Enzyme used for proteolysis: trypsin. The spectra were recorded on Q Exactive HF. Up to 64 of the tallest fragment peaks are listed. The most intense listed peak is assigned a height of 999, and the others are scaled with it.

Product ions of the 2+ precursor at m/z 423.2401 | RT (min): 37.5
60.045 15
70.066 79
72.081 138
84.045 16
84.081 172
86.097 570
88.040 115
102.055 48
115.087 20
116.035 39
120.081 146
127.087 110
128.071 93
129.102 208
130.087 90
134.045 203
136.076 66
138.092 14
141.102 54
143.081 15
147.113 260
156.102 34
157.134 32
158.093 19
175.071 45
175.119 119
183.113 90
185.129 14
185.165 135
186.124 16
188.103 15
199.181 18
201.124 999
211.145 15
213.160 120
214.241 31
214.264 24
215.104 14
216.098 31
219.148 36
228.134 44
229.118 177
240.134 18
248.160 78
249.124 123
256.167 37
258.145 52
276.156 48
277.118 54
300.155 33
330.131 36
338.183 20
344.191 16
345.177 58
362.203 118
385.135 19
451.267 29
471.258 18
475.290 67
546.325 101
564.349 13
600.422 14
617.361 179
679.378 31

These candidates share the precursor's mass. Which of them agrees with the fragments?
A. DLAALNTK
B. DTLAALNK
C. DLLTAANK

DLAALNTK, listed as A. Matched b and y ions: 8 for A, 1 for B and 3 for C.

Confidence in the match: high
Marked peaks:
y1	147.113
y2	248.160
y3	362.203
y4	475.290
y5	546.325
y6	617.361
b2	229.118
b3	300.155
y1-18	129.102
y1-17	130.087
y3-18	344.191
y3-17	345.177
a1	88.040
a2	201.124
int AA-28	115.087
int AA	143.081
int LA-28	157.134
int LA	185.129
int NT-28	188.103
int NT	216.098
int LN	228.134
int LAA	256.167
immonium K-17	84.081
immonium L/I	86.097